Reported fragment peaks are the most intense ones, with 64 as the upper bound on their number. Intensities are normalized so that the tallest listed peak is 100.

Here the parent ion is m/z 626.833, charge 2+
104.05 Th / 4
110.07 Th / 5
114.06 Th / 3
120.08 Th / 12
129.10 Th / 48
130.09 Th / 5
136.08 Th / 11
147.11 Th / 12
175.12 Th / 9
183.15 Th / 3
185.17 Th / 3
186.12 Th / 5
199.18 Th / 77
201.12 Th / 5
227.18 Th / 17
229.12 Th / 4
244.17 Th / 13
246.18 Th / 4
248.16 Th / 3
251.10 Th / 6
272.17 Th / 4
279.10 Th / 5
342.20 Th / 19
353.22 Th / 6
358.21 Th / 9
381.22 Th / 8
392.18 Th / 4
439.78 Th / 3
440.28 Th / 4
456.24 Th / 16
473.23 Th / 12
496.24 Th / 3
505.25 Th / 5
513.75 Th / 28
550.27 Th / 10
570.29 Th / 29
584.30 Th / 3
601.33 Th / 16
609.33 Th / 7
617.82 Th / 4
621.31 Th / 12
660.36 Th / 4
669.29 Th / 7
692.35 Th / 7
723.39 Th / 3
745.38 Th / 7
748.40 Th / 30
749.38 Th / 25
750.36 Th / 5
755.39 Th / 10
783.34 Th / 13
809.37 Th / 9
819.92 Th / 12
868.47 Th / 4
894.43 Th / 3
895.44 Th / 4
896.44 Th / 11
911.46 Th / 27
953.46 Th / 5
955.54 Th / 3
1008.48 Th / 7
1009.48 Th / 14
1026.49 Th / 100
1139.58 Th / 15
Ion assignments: y1+ at 147.11 | y2+ at 244.17 | y3+ at 358.21 | y4+ at 473.23 | y5+ at 601.33 | y6+ at 748.40 | y7+ at 911.46 | y7++ at 456.24 | y8+ at 1026.49 | y8++ at 513.75 | y9+ at 1139.58 | y9++ at 570.29 | b2+ at 227.18 | b3+ at 342.20 | b8++ at 505.25 | y1-H2O+ at 129.10 | y1-NH3+ at 130.09 | y5-NH3+ at 584.30 | y7-NH3+ at 894.43 | y8-H2O+ at 1008.48 | a2+ at 199.18 | int. ID-CO at 201.12 | int. ID at 229.12 | int. DY-CO at 251.10 | int. DY at 279.10 | int. IDY at 392.18 | imm(F) at 120.08 | imm(Y) at 136.08
Putative peptide: IIDYFKDNPK
How sure: almost certain
PTMs: none; Chemical formula: C59H89N13O17; Calculated monoisotopic mass: 1251.6499 Da; Bond coverage: 9 of 9; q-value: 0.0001; Observed mass: 1251.651 Da

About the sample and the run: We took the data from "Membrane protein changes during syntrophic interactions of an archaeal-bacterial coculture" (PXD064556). The study's record names Nitratidesulfovibrio vulgaris str. Hildenborough and Methanococcus maripaludis S2. Sample conditions: treatment: monoculture; material: whole cells; medium: CCMA medium, anaerobic, 37 °C; time: stationary phase. Enzyme: trypsin. Instrument used: Orbitrap Exploris 480. Fragmentation used: HCD.